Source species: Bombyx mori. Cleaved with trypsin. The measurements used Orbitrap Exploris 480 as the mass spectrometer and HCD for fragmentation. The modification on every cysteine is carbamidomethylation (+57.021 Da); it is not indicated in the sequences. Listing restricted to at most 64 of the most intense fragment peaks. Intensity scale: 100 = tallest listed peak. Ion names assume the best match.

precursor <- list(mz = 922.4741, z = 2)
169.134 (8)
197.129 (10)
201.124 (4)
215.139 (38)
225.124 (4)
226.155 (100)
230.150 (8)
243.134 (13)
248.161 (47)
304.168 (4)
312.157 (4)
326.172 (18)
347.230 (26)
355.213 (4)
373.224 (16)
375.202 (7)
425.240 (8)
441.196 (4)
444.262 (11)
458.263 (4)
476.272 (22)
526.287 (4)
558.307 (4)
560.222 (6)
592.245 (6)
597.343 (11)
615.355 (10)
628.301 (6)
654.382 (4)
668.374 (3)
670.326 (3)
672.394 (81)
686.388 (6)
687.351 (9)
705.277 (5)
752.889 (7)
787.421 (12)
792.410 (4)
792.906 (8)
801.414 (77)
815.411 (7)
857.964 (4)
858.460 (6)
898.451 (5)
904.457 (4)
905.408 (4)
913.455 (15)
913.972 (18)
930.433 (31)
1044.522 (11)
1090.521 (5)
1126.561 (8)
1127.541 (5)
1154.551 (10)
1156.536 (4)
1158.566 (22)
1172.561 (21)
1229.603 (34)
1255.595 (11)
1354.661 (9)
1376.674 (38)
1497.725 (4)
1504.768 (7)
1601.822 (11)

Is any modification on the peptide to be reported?
The answer is no.

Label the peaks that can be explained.
248.161: y2+ +TK, 347.230: y3+ +V, 476.272: y4+ +E, 672.394: y6+ +PV, 787.421: y7+ +D, 1044.522: y9+ +EQ, 1158.566: y10+ +N, 1229.603: y11+ +A, 1376.674: y12+ +F, 1504.768: y13+ +K, 752.889: y13++, 1601.822: y14+ +P, 801.414: y14++, 857.964: y15++ +L, 243.134: b2+ +EL, 615.355: b5+ +PKF, 686.388: b6+ +A, 1172.561: b10+, 1497.725: b13+ +PVE, 230.150: y2-H2O+, 458.263: y4-H2O+, 654.382: y6-H2O+, 898.451: y8-NH3+, 792.410: y14-H2O++, 792.906: y14-NH3++, 225.124: b2-H2O+, 597.343: b5-H2O+, 668.374: b6-H2O+, 1154.551: b10-H2O+, 215.139: a2+, 913.972: parent-NH3++, 169.134: internal-PV-CO, 197.129: internal-PV, 201.124: internal-VT, 226.155: internal-PK, 312.157: internal-DPV, 326.172: internal-PVE, 373.224: internal-PKF, 425.240: internal-PVEV, 441.196: internal-DPVE, 444.262: internal-PKFA, 526.287: internal-PVEVT, 558.307: internal-PKFAN, 687.351: internal-PKFANE, 858.460: y15++ iso1

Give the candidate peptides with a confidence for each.
ELPKFANEQDPVEVTK
ID confidence: 99%

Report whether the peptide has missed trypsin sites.
Yes, 1: after K4.

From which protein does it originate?
Vitellogenin (VG, Q27309), residues 200 to 215 (shared; other genes: 1).

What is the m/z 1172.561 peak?
The ion b10+ accounts for m/z 1172.561: the first 10 residues (ELPKFANEQD), charge 1+.

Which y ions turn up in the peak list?
y2, y3, y4, y6, y7, y9, y10, y11, y12, y13, y14 and y15.